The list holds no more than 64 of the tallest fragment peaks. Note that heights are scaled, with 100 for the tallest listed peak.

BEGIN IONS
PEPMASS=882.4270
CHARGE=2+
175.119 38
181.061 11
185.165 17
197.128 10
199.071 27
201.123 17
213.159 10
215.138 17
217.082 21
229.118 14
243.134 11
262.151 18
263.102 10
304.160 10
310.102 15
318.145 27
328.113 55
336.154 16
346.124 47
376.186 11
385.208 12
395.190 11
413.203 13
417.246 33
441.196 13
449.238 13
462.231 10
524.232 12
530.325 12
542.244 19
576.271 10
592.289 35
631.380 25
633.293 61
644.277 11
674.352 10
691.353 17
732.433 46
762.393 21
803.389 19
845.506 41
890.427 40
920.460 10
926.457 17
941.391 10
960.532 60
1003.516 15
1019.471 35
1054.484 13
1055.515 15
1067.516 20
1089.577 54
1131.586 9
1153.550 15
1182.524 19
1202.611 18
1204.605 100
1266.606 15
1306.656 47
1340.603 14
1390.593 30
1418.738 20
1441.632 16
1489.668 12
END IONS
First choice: ESELTDEDITTILER
Match confidence: confident, 99%
Modified residues: none; Error: -4.4 ppm; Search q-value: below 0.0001; Source protein: SWI/SNF-related matrix-associated actin-dependent regulator of chromatin subfamily A member 1 (SMARCA1, P28370); Position in protein: 669-683; Protein's organism: Homo sapiens
Peak identities: 175.119 is y_1 | 197.128 is internal LT-H2O | 199.071 is b_2-H2O | 201.123 is internal DI-CO | 215.138 is internal LT | 217.082 is b_2 | 229.118 is internal DI | 243.134 is internal EL | 304.160 is y_2 | 328.113 is b_3-H2O | 346.124 is b_3 | 417.246 is y_3 | 441.196 is b_4-H2O | 530.325 is y_4 | 542.244 is b_5-H2O | 631.380 is y_5 | 732.433 is y_6 | 845.506 is y_7 | 960.532 is y_8 | 1089.577 is y_9 | 1204.605 is y_10 | 1418.738 is y_12

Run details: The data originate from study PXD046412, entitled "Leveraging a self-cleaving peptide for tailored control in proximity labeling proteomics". The sample comes from Homo sapiens. Conditions of this sample: material: cells; extract: streptavidin pull-down of biotinylated proteins. The protease used was trypsin. Acquisition instrument: Q Exactive HF. Fragments with a clear isotope pattern were recalculated as singly charged ions.